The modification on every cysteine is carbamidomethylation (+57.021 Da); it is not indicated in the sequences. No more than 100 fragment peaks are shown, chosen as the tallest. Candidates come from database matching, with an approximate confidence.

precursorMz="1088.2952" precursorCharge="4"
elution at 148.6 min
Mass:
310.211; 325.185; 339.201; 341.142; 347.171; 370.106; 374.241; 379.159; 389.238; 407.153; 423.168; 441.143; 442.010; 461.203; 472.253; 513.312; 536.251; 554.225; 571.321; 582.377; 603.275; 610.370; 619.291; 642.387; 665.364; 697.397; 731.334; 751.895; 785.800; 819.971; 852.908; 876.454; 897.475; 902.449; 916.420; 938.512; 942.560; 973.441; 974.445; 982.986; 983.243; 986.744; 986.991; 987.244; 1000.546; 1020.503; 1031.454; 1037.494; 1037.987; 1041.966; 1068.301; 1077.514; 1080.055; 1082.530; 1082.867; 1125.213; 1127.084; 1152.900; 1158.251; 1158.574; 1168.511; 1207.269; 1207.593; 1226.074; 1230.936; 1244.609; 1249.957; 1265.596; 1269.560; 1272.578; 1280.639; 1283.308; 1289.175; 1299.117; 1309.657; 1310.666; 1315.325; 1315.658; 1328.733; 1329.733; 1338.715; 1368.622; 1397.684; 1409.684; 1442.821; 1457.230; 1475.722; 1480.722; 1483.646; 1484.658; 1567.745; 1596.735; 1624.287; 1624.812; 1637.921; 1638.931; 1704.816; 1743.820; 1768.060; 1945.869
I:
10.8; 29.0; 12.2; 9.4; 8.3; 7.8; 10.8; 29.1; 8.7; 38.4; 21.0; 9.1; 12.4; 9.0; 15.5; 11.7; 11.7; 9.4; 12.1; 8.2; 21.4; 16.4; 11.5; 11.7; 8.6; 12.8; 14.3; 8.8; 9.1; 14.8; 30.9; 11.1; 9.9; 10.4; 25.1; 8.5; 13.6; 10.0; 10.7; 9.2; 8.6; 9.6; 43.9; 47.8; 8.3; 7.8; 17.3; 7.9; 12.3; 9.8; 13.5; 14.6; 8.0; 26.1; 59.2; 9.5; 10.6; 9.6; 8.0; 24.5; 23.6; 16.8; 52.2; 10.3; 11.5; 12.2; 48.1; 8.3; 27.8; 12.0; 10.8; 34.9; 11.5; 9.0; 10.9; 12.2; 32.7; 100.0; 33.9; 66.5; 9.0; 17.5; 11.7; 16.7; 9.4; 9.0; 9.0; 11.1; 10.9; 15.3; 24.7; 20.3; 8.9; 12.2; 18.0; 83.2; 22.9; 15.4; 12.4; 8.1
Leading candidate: YGGEPVGAFVQPSLRPLMPSIAHAMFLDVTHDNECPIQR
Match confidence: 90%
Other contenders: none close
Error: +7.7 ppm
Explained intensity: 44%
Bonds covered: 19 of 38
Protein match: Glycogen debranching enzyme (AGL, A0A671UFB2)
Position in protein: 606-644
Observed mass: 4349.152 Da
Peak labels:
325.185	int(VQP)
339.201	int(PIQ)
341.142	int(GGEP)
379.159	a4
407.153	b4
472.253	int(FVQP)
513.312	y4
571.321	int(PVGAFV)
603.275	b6
731.334	b8
876.454	b17-NH3^2
916.420	y7
973.441	y16^2
1031.454	y8
1041.966	y17^2
1082.530	y28^3
1082.867	y28^3+i
1125.213	y29^3
1158.251	y30^3
1168.511	y9
1207.269	y31^3
1207.593	y31^3+i
1226.074	y21^2
1230.936	y32^3
1249.957	y33^3
1269.560	y10
1272.578	b13-NH3
1315.325	y35^3
1315.658	y35^3+i
1368.622	y11
1483.646	y12
1484.658	y12+i
1596.735	y13
1743.820	y14
1945.869	y16

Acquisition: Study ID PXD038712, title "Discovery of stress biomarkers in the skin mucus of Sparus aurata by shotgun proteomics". Biological source: Sparus aurata. Sample details: material: skin mucus; treatment: hypoxia. The peptides come from proteins digested with trypsin. The mass spectrometer used for acquisition was Q Exactive.